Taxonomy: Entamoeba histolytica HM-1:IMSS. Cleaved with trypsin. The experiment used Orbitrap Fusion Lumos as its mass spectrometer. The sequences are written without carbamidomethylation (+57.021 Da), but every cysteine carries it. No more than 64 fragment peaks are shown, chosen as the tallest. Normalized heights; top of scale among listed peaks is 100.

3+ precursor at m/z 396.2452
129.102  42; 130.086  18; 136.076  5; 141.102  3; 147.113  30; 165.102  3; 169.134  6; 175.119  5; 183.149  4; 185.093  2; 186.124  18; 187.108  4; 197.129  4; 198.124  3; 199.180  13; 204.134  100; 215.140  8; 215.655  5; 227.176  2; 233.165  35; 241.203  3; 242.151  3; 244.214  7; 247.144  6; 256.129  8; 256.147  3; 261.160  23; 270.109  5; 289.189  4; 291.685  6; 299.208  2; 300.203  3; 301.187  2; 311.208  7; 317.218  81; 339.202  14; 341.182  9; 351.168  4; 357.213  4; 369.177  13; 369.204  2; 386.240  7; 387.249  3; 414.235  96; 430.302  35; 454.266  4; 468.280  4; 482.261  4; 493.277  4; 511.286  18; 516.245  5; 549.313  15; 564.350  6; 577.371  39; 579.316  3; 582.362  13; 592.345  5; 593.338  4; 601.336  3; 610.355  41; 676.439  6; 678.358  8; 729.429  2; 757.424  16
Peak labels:
  147.113 y1
  204.134 y2
  317.218 y3
  430.302 y4
  215.655 y4(2+)
  577.371 y5
  289.189 y5(2+)
  676.439 y6
  387.249 y7(2+)
  357.213 b3
  414.235 b4
  511.286 b5
  256.147 b5(2+)
  610.355 b6
  757.424 b7
  129.102 y1-H2O
  130.086 y1-NH3
  186.124 y2-H2O
  187.108 y2-NH3
  299.208 y3-H2O
  339.202 b3-H2O
  493.277 b5-H2O
  247.144 b5-H2O(2+)
  592.345 b6-H2O
  386.240 a4
  582.362 a6
  729.429 a7
  169.134 internal PV-CO
  197.129 internal PV
  199.180 internal II-CO
  227.176 internal II
  233.165 internal FI-CO
  261.160 internal FI
  270.109 internal N[Deamidated]GP
  369.177 internal N[Deamidated]GPV
Proposed peptide: KLN[Deamidated]GPVFIIGK [near certain]
Modified residues: deamidation on N3
Precursor error: +1.4 ppm
Backbone bonds with an ion: 8 of 10
Protein match: 40S ribosomal protein S7 (EHI_067530, C4M9F9)
Location: 90-100
Organism: Entamoeba histolytica
Measured neutral mass: 1185.714 Da